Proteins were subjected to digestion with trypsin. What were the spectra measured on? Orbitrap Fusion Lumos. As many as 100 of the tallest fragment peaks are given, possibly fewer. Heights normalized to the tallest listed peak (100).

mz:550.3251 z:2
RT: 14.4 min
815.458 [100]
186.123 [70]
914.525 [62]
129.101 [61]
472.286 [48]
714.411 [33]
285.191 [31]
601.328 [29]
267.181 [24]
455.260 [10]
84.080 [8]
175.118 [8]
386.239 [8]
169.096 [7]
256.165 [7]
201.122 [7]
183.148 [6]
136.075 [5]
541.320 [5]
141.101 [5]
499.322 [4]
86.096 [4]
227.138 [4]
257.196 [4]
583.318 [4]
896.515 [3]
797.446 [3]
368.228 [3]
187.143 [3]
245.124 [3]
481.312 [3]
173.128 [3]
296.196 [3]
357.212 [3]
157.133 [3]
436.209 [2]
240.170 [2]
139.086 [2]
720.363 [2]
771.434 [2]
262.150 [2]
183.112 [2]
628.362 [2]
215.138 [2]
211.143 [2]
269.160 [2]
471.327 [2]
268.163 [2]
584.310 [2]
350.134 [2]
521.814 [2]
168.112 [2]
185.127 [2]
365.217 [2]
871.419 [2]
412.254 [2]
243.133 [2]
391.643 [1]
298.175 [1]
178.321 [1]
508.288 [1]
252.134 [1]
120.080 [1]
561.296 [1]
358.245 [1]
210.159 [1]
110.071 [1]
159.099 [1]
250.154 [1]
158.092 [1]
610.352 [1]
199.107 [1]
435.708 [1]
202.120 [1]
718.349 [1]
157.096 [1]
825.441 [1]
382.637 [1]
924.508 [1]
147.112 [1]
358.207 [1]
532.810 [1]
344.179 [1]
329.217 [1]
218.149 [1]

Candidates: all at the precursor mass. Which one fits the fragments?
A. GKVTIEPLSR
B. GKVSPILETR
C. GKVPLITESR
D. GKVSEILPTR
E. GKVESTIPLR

A = GKVTIEPLSR.

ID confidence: high
Ions assigned:
815.46,y(7)
186.12,b(2)
914.53,y(8)
472.29,y(4)
714.41,y(6)
285.19,b(3)
601.33,y(5)
267.18,b(3)-H2O
455.26,y(4)-NH3
84.08,immonium K-NH3
175.12,y(1)
386.24,b(4)
169.10,b(2)-NH3
201.12,int VT
183.15,int PL-CO
541.32,prec-H2O++
499.32,b(5)
86.10,immonium L/I
257.20,a(3)
583.32,y(5)-H2O
896.52,y(8)-H2O
797.45,y(7)-H2O
368.23,b(4)-H2O
187.14,int TI-CO
245.12,y(2)-NH3
481.31,b(5)-H2O
173.13,int VT-CO
262.15,y(2)
183.11,int VT-H2O
628.36,b(6)
215.14,int TI
211.14,int PL
471.33,a(5)
268.16,b(3)-NH3
521.81,y(9)++
168.11,b(2)-H2O
243.13,int IE
298.18,int PLS
358.25,a(4)
158.09,y(1)-NH3
610.35,b(6)-H2O
358.21,y(3)-NH3
344.18,int TIE
329.22,int KVT